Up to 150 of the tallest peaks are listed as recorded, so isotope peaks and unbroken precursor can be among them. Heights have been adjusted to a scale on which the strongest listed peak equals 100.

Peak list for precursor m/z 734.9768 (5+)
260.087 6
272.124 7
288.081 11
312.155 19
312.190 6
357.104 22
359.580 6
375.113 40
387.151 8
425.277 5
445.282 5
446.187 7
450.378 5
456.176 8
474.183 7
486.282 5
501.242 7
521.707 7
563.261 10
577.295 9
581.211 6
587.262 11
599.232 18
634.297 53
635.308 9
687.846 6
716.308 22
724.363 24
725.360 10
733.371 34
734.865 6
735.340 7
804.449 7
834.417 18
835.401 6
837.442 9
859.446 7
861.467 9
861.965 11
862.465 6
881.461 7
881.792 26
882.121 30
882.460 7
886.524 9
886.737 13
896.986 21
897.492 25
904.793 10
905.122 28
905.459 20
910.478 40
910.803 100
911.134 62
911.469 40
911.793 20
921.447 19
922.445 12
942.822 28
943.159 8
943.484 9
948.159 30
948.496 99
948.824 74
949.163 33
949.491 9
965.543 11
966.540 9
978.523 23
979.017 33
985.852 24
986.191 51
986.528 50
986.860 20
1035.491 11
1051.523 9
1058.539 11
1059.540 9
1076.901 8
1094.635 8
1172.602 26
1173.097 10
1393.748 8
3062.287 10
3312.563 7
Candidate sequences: {"EISDGDVIISGNKNLC(+57.02)YANTINWKKLFGTSGQK": "probable, 90%"}
Modified residues: carbamidomethylation on C16
Formula: C161H256N44O52S
Calculated monoisotopic mass: 3669.8461 Da
Error: +0.4 ppm
Cleavages seen: 14 of 32
Order not shown by the fragments: E1-V7, G11-L15, T20-I21, N22-K24, G28-K33
Interpreted peaks:
- int. SDG, 260.09
- int. GDV, 272.12
- int. DGD, 288.08
- b3-H2O+, 312.16
- int. SDGD, 375.11
- int. DGDV, 387.15
- y6+, 577.30
- b6-H2O+, 599.23
- b7+, 716.31
- y7+, 724.36
- y7+ iso1, 725.36
- y14++, 804.45
- y8+, 837.44
- y15++, 861.47
- y15++ iso1, 861.97
- y15++ iso2, 862.47
- y23+++, 881.46
- y16++, 896.99
- y16++ iso1, 897.49
- y24+++, 910.48
- y25+++, 948.16
- y9+, 965.54
- y9+ iso1, 966.54
- y17++, 978.52
- y17++ iso1, 979.02
- y26+++, 985.85
- y26+++ iso1, 986.19
- y26+++ iso2, 986.53
- y26+++ iso3, 986.86
- y18++, 1058.54
- y12+, 1393.75

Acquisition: Source species: Homo sapiens. Sample details: material: cells; treatment: EGF; extract: EGFR immunoprecipitate; method: AP-MS, Q Exactive. For digestion, trypsin was used. Ion dissociation was performed by HCD.